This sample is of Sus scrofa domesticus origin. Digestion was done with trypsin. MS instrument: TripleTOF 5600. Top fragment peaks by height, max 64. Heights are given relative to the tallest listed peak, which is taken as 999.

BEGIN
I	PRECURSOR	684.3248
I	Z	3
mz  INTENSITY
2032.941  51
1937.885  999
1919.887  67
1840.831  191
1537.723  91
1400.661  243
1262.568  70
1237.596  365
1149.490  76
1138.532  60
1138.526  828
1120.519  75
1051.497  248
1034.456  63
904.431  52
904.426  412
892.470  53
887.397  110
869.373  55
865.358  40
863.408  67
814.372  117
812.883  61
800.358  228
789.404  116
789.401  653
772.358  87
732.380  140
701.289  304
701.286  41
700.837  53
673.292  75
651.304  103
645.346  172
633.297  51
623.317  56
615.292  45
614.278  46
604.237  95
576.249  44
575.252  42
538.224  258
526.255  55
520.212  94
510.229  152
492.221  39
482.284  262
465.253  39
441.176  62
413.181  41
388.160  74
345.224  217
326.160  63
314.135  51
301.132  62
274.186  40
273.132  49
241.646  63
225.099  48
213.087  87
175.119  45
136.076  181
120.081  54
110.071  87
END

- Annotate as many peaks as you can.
  m/z 110.071: immonium H
m/z 120.081: immonium F
m/z 136.076: immonium Y
m/z 175.119: y1
m/z 213.087: internal PD
m/z 225.099: internal SH
m/z 241.646: y4²⁺
m/z 274.186: y2
m/z 301.132: internal HY
m/z 314.135: internal PDT
m/z 326.160: b6²⁺
m/z 345.224: y3
m/z 388.160: internal SHY
m/z 441.176: internal DTSH
m/z 465.253: y4-NH3
m/z 482.284: y4
m/z 526.255: y9²⁺
m/z 538.224: internal PDTSH
m/z 614.278: y16³⁺
m/z 623.317: a6
m/z 633.297: b6-H2O
m/z 645.346: y5
m/z 651.304: b6
m/z 700.837: y12²⁺
m/z 701.289: internal PDTSHY
m/z 732.380: y6
m/z 789.401: y7
m/z 812.883: y14²⁺
m/z 814.372: b7
m/z 863.408: y15²⁺
m/z 887.397: y8-NH3
m/z 904.426: y8
m/z 1034.456: y9-NH3
m/z 1051.497: y9
m/z 1120.519: y10-H2O
m/z 1138.526: y10
m/z 1237.596: y11
m/z 1262.568: b11
m/z 1400.661: y12
m/z 1537.723: y13
m/z 1840.831: y16
m/z 1919.887: y17-H2O
m/z 1937.885: y17

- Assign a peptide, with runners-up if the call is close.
  IPDTSHYVSFDGSYHAVR (firm, 99%)